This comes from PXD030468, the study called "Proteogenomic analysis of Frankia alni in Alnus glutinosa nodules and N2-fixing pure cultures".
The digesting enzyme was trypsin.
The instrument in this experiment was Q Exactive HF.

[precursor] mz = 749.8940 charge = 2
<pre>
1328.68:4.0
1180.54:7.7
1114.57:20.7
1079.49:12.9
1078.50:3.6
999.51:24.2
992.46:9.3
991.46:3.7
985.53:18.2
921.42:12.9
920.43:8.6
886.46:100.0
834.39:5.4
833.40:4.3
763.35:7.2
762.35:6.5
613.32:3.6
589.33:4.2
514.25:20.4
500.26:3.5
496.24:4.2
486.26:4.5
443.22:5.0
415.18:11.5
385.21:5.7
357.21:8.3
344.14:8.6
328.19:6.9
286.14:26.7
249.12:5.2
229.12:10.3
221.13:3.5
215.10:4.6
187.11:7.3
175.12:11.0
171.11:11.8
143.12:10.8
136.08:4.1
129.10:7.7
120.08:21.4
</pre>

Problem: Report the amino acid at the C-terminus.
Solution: Arginine, R.

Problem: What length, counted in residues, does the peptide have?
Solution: Residue count: 14.

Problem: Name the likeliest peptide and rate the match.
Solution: VADVEVPAELTAER, confident, 99%

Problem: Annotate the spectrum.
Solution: 143.12 a2 | 171.11 b2 | 175.12 y1 | 187.11 internal-DV-CO | 215.10 internal-DV | 229.12 internal-VE | 286.14 b3 | 328.19 internal-VEV | 344.14 internal-DVE | 357.21 a4 | 385.21 b4 | 415.18 internal-ADVE | 443.22 internal-DVEV | 486.26 a5 | 496.24 b5-H2O | 514.25 b5 | 589.33 y5 | 613.32 b6 | 886.46 y8 | 985.53 y9 | 1114.57 y10

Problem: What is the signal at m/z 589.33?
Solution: The peak at m/z 589.33 is the ion y5, which here means the last 5 residues (LTAER), charge 1+.

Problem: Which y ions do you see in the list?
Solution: y1, y5, y8, y9 and y10.

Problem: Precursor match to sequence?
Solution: Expected m/z 749.8910; deviation +4.0 ppm.